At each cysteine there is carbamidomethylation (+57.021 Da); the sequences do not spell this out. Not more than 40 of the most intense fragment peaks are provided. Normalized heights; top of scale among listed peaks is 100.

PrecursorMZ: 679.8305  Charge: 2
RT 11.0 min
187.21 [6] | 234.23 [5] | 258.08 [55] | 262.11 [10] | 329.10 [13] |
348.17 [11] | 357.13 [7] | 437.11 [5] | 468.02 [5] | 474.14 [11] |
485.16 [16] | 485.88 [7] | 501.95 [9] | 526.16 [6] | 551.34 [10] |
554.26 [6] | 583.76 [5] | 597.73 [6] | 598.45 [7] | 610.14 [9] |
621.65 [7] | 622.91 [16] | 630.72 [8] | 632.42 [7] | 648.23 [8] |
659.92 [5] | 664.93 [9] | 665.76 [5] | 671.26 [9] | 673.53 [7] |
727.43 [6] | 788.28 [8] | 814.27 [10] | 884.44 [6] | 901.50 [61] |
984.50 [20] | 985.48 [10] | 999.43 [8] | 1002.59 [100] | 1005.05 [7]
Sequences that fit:
#1 AGEVTSSEIHNSK - 99%
PTMs: none; Molecular formula: C55H91N17O23; Mass error: -0.7 ppm; Intensity explained: 67%; Bond coverage: 9 of 12; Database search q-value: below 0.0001; Protein match: Cytoskeleton-associated protein 2 (Ckap2, Q3V1H1); Location: 107-119; Protein's organism: Mus musculus; Measured neutral mass: 1357.646 Da; Order not fixed by the main ion series: A1-E3, S12-K13
Explained peaks:
mz,ion
1002.59,y9
901.50,y8
258.08,b3
984.50,y9-H2O
485.16,y4
329.10,a4
348.17,y3
985.48,y9-H2O iso1
814.27,y7
551.34,y10++
501.95,y9++
357.13,b4
632.42,b7
598.45,y5
727.43,y6
884.44,y8-NH3
234.23,y2

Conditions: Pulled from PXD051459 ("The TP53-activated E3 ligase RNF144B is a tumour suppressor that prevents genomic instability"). Taxon: Mus musculus. The peptides come from proteins digested with trypsin. Fragment spectra were generated by HCD and measured on Orbitrap Eclipse. Low-resolution MS/MS; allow 0.5 m/z on fragment masses.